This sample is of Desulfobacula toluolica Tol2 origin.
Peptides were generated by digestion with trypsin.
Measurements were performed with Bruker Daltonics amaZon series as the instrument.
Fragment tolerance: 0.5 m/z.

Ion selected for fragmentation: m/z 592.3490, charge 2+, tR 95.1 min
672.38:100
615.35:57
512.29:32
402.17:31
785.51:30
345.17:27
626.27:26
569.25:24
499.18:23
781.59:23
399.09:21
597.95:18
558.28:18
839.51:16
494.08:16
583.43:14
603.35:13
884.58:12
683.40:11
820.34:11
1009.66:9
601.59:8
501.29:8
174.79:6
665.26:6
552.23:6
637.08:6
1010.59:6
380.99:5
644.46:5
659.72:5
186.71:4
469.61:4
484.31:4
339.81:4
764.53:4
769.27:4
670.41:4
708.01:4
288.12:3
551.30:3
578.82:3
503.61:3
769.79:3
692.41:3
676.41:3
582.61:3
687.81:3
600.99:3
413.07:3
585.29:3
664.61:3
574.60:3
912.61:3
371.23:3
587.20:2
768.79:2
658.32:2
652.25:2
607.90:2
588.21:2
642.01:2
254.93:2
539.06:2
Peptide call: SVLVIGGGVGGIR [99%]
Monoisotopic mass: 1182.7085 Da
Precursor error: -21.1 ppm
Matched intensity: 70%
Bond coverage: 11 of 12
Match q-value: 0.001
Protein: HdlA7: heterodisulfide reductase-like protein, iron-sulfur subunit (hdlA7, K0NPG0)
Position in protein: 23-35
Assigned peaks:
288.12,y2
345.17,y3
371.23,a4
399.09,b4
402.17,y4
499.18,y11++
501.29,y5
512.29,b5
551.30,b6-H2O
558.28,y6
569.25,b6
583.43,precursor-H2O++
615.35,y7
626.27,b7
665.26,b8-H2O
672.38,y8
683.40,b8
764.53,b9-H2O
785.51,y9
839.51,b10
884.58,y10
1009.66,b12
1010.59,b12 13C